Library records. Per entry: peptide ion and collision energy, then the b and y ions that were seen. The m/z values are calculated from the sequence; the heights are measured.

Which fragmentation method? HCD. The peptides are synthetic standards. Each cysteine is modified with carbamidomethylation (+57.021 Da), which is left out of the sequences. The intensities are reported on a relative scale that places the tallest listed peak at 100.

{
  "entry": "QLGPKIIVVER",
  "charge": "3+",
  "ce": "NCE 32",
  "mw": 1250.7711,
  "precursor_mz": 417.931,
  "ms2": [[502.298, 100, "y4"], [403.230, 73, "y3"], [615.382, 62, "y5"], [175.119, 39, "y1"], [728.466, 22, "y6"], [304.162, 18, "y2"], [505.821, 9, "y9^2"], [856.561, 5, "y7"], [524.319, 4, "b5"], [637.403, 4, "b6"], [202.119, 2, "y3^2"], [242.150, 2, "b2"], [477.311, 2, "y8^2"], [251.653, 1, "y4^2"]]
}

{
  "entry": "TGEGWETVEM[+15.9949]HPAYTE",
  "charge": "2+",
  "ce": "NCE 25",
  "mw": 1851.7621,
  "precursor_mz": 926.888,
  "ms2": [[993.398, 100, "y8"], [1193.514, 88, "y10"], [1322.557, 78, "y11"], [1092.467, 55, "y9"], [660.262, 47, "b6"], [802.838, 43, "b14^2"], [531.220, 42, "b5"], [580.261, 40, "y5"], [345.140, 28, "b4"], [864.356, 28, "y7"], [288.119, 27, "b3"], [860.378, 27, "b8"], [148.060, 25, "y1"], [761.310, 25, "b7"], [159.076, 23, "b2"], [717.320, 23, "y6"], [249.108, 20, "y2"], [1273.515, 15, "b11"], [412.171, 13, "y3"], [783.332, 10, "y13^2"]]
}

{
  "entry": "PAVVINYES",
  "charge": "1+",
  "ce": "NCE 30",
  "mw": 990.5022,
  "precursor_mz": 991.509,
  "ms2": [[367.234, 100, "b4"], [268.166, 93, "b3"], [169.097, 34, "b2"], [480.318, 23, "b5"], [757.424, 12, "b7"], [594.361, 10, "b6"], [886.467, 4, "b8"]]
}

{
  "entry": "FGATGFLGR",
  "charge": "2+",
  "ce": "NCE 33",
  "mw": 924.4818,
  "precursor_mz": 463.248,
  "ms2": [[778.421, 100, "y8"], [205.097, 88, "b2"], [650.362, 78, "y6"], [549.314, 74, "y5"], [721.399, 49, "y7"], [175.119, 23, "y1"], [492.293, 17, "y4"], [345.224, 16, "y3"], [276.134, 14, "b3"], [232.140, 11, "y2"], [377.182, 3, "b4"], [434.203, 2, "b5"]]
}

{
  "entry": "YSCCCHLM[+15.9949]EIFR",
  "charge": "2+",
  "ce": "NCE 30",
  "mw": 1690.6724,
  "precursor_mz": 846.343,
  "ms2": [[721.296, 100, "y10^2"], [764.812, 93, "y11^2"], [322.187, 71, "y2"], [175.119, 66, "y1"], [824.433, 64, "y6"], [711.349, 54, "y5"], [435.271, 53, "y3"], [564.314, 53, "y4"], [981.338, 53, "b7"], [868.253, 47, "b6"], [961.492, 47, "y7"], [1121.523, 36, "y8"], [251.103, 16, "b2"], [641.280, 16, "y9^2"], [1281.554, 16, "y9"], [481.250, 11, "y7^2"], [561.265, 9, "y8^2"]]
}

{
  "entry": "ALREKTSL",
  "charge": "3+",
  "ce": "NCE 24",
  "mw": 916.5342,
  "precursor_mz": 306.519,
  "ms2": [[423.756, 100, "y7^2"], [367.214, 40, "y6^2"], [393.727, 20, "b7^2"], [132.102, 9, "y1"], [219.134, 7, "y2"], [598.367, 5, "b5"], [350.211, 3, "b6^2"], [733.420, 3, "y6"], [185.128, 2, "b2"], [470.272, 2, "b4"], [448.277, 1, "y4"], [577.319, 1, "y5"]]
}